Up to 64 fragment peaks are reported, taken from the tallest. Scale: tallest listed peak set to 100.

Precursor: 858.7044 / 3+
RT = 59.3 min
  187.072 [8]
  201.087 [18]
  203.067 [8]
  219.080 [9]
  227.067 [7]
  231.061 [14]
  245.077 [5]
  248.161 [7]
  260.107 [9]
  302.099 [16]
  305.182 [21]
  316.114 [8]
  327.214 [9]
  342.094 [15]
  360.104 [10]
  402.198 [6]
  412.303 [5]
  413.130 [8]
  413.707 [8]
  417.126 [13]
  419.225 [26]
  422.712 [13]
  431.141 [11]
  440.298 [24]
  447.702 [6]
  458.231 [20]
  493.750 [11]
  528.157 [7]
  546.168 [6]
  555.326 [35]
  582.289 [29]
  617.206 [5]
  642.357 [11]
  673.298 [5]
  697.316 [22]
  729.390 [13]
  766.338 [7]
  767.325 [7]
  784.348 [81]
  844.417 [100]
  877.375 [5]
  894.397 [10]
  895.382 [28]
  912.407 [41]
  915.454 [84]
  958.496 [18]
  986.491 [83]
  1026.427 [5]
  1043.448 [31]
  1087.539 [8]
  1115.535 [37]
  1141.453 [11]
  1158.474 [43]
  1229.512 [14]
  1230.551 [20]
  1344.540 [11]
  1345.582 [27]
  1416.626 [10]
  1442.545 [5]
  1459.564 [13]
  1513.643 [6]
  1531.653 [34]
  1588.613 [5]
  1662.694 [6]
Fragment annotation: {"248.161": "y2", "305.182": "y3", "419.225": "y4", "582.289": "y5", "697.316": "y6", "784.348": "y7", "912.407": "y8", "1043.448": "y9", "1158.474": "y10", "1229.512": "y11", "1344.540": "y12", "1459.564": "y13", "1588.613": "y14", "327.214": "b3", "440.298": "b4", "555.326": "b5", "642.357": "b6", "729.390": "b7", "844.417": "b8", "422.712": "b8++", "915.454": "b9", "458.231": "b9++", "986.491": "b10", "493.750": "b10++", "1115.535": "b11", "1230.551": "b12", "1345.582": "b13", "673.298": "b13++", "1416.626": "b14", "1531.653": "b15", "1662.694": "b16", "402.198": "y4-NH3", "767.325": "y7-NH3", "894.397": "y8-H2O", "895.382": "y8-NH3", "447.702": "y8-H2O++", "1026.427": "y9-NH3", "1141.453": "y10-NH3", "1442.545": "y13-NH3", "413.707": "b8-H2O++", "1513.643": "b15-H2O", "412.303": "a4", "958.496": "a10", "1087.539": "a11", "187.072": "internal-DA", "201.087": "internal-AE", "203.067": "internal-DS", "227.067": "internal-ED-H2O", "231.061": "internal-DD", "245.077": "internal-ED", "260.107": "internal-MQ", "302.099": "internal-DDA", "316.114": "internal-AED", "342.094": "internal-EDD-H2O", "360.104": "internal-EDD", "417.126": "internal-DDAD", "431.141": "internal-AEDD"}
Suggested sequence: RGIIDSSDAAEDDADMQSDYNGTK
How sure: firm, 99%
Could also be: none close
Mods: none; Molecular formula: C102H160N30O46S; Monoisotopic mass: 2573.0824 Da; Mass error: +3.5 ppm; Matched intensity: 96%; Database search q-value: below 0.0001; Protein: Myosin-11a isoform X1 (myh11a, A0A8M9QFE6); Protein positions: 1957-1980; Measured neutral mass: 2573.091 Da

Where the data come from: The sample originates from Danio rerio. Digestion of the proteins employed trypsin. Which fragmentation method? HCD.